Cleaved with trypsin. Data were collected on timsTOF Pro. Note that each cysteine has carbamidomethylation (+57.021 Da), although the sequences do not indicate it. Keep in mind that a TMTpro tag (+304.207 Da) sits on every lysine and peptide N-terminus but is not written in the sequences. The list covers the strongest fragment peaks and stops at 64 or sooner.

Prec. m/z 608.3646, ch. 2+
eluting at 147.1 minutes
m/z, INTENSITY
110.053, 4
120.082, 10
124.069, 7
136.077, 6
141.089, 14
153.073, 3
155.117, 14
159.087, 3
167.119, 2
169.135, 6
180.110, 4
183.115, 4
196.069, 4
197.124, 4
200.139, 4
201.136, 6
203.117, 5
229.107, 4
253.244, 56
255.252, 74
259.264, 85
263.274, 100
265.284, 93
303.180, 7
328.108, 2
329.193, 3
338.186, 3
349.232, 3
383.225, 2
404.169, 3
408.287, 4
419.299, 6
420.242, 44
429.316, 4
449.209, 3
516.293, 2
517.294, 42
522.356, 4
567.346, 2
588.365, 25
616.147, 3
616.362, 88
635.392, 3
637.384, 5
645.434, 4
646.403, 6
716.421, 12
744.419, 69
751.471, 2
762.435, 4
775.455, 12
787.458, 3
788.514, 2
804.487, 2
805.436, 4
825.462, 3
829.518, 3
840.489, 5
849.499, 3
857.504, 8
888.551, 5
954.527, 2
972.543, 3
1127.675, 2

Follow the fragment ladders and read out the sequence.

Precursor m/z = 608.3646, charge = 2+, neutral mass = 1214.715 Da.

From a start of one proton (1.007), the b ions read from the N-terminal end:
b1 420.242: +419.235 = D with the terminal +304.21
b2 517.294: +97.052 = P
b3 616.362: +99.068 = V
b4 744.419: +128.057 = Q
b5 857.504: +113.085 = L/I
From the final b ion to the whole peptide (MH+ minus water): 340.21 = a gap that this step does not resolve

That gives DPVQL<gap 340.21>; these steps do not settle the rest. L = Leu or Ile.

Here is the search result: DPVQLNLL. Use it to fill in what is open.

NLL weighs 340.211, for the gap of 340.21.
The peptide's calculated mass is 1214.720 Da.

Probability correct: 90%
Peak labels: 420.242 b1, 517.294 b2, 616.362 b3, 744.419 b4, 857.504 b5, 954.527 b6-NH3, 588.365 a3, 716.421 a4